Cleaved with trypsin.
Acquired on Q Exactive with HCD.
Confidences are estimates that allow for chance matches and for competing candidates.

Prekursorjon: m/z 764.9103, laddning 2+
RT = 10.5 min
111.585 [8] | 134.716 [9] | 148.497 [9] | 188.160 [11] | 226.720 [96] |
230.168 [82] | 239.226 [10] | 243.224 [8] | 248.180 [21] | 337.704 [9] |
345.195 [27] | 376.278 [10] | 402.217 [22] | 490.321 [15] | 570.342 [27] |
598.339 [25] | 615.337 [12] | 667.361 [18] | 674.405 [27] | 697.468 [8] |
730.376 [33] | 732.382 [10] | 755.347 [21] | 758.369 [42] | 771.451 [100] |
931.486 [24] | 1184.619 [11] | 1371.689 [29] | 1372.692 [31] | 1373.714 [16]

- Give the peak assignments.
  {"y_1+ +K(+229.16)": 376.278, "y_2+ +N": 490.321, "y_4+ +PS": 674.405, "y_5+ +P": 771.451, "y_6+ +C(+57.02)": 931.486, "y_9+ +GPV": 1184.619, "b_1+ +(+229.16)-D": 345.195, "b_2+ +G": 402.217, "b_4+ +PV": 598.339, "b_5+ +C(+57.02)": 758.369, "a_4+": 570.342, "a_5+": 730.376, "tag ion": 230.168}

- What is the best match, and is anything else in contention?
  (+229.16)-DGPVC(+57.02)PPSNK(+229.16)
ID confidence: almost certain, 99%